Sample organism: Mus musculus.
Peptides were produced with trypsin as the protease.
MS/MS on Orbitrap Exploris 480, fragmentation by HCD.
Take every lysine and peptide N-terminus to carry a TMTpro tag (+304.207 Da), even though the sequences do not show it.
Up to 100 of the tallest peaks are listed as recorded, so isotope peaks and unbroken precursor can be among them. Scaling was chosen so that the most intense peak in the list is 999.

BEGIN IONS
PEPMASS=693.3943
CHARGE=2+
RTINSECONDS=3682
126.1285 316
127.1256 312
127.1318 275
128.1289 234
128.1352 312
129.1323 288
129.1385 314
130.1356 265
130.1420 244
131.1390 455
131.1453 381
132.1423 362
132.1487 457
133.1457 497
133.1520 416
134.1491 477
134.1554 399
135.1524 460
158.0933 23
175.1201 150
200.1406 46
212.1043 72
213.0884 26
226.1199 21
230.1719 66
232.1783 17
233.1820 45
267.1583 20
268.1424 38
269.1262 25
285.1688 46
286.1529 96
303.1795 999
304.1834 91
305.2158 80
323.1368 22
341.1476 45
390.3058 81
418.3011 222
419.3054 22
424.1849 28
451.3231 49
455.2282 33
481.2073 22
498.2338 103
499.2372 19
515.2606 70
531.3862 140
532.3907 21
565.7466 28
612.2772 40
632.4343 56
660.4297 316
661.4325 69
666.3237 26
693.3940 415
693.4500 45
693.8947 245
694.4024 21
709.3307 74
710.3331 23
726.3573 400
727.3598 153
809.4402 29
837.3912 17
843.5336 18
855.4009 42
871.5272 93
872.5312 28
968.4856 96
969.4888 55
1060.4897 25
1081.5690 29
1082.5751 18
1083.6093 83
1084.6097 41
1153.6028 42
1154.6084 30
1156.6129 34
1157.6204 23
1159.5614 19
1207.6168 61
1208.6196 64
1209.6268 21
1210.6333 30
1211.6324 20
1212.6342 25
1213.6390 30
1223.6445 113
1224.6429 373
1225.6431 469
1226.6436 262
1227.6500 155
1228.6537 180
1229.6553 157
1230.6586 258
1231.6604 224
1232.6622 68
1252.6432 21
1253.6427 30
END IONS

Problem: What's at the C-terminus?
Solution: That is arginine (R).

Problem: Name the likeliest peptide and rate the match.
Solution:
1. LLEPNPDQR (confidence 99%)

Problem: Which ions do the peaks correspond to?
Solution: {"175.1201": "y1", "303.1795": "y2", "515.2606": "y4", "726.3573": "y6", "855.4009": "y7", "968.4856": "y8", "418.3011": "b1", "531.3862": "b2", "660.4297": "b3", "871.5272": "b5", "1083.6093": "b7", "158.0933": "y1-NH3", "285.1688": "y2-H2O", "286.1529": "y2-NH3", "498.2338": "y4-NH3", "612.2772": "y5-NH3", "709.3307": "y6-NH3", "837.3912": "y7-H2O", "390.3058": "a1", "632.4343": "a3", "843.5336": "a5", "693.3940": "precursor^2", "212.1043": "internal PN", "213.0884": "internal PD", "323.1368": "internal EPN-H2O", "341.1476": "internal EPN", "424.1849": "internal PNPD", "305.2158": "intact tag", "126.1285": "tag reporter", "127.1256": "tag reporter", "127.1318": "tag reporter", "128.1289": "tag reporter", "128.1352": "tag reporter", "129.1323": "tag reporter", "129.1385": "tag reporter", "130.1356": "tag reporter", "130.1420": "tag reporter", "131.1390": "tag reporter", "131.1453": "tag reporter", "132.1423": "tag reporter", "132.1487": "tag reporter", "133.1457": "tag reporter", "133.1520": "tag reporter", "134.1491": "tag reporter", "134.1554": "tag reporter", "135.1524": "tag reporter", "304.1834": "y2+i", "419.3054": "b1+i", "499.2372": "y4-NH3+i", "532.3907": "b2+i", "661.4325": "b3+i", "693.8947": "precursor^2+i", "694.4024": "precursor^2+2i", "710.3331": "y6-NH3+i", "727.3598": "y6+i", "872.5312": "b5+i", "969.4888": "y8+i", "1084.6097": "b7+i"}

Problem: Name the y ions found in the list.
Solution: y1, y2, y4, y6, y7 and y8.

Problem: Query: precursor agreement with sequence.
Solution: The theoretical m/z is 693.3890, which gives an error of +7.6 ppm.